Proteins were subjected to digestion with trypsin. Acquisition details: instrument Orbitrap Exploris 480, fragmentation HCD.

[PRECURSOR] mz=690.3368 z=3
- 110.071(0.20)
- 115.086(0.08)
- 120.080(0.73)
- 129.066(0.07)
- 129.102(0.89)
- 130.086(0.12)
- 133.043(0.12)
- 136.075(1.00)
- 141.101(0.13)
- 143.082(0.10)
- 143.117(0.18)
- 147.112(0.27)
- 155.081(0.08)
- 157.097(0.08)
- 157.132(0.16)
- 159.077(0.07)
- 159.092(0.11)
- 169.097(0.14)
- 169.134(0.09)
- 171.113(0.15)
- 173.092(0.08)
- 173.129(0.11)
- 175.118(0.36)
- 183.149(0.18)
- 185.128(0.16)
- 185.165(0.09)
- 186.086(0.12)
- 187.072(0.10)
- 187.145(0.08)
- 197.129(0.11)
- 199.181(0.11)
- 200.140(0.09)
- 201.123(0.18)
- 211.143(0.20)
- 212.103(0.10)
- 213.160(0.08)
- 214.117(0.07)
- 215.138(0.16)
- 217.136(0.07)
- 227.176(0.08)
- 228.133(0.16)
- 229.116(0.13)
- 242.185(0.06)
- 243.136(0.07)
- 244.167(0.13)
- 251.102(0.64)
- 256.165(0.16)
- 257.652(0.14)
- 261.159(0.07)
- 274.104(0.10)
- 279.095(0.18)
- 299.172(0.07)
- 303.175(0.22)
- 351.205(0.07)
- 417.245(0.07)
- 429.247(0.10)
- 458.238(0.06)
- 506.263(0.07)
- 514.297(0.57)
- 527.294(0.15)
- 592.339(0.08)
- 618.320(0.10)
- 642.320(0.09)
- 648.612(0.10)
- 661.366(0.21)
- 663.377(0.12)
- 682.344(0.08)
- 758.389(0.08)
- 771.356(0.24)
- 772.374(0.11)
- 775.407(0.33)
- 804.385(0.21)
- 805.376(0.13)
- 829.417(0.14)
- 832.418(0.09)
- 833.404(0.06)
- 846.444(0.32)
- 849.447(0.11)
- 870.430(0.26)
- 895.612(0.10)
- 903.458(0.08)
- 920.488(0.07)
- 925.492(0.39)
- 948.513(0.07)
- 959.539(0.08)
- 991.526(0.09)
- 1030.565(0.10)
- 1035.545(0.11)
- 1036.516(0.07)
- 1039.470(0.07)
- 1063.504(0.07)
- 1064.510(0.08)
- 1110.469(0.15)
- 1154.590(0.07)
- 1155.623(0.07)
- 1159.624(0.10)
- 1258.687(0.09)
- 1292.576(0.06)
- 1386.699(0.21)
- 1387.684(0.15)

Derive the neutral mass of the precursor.
M = (m/z − 1.00728) × 3 = 2067.989 Da.

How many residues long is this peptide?
The peptide has 18 residues.

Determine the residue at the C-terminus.
Arginine, R.

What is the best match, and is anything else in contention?
DYTDGMKVEALANFPIER (99%)

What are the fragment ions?
y1 (175.12) | y3 (417.25) | y4 (514.30) | y4^2 (257.65) | y5 (661.37) | y6 (775.41) | y7 (846.44) | y8 (959.54) | y9 (1030.57) | y11 (1258.69) | b2 (279.10) | b10 (1110.47) | y6-NH3 (758.39) | y7-NH3 (829.42) | a2 (251.10) | ALA internal (256.17) | TDG internal (274.10) | LAN internal (299.17) | imm(F) (120.08) | imm(Y) (136.08)

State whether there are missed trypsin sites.
Missed cleavage count: 1; located after K7.

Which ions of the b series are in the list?
b2 and b10.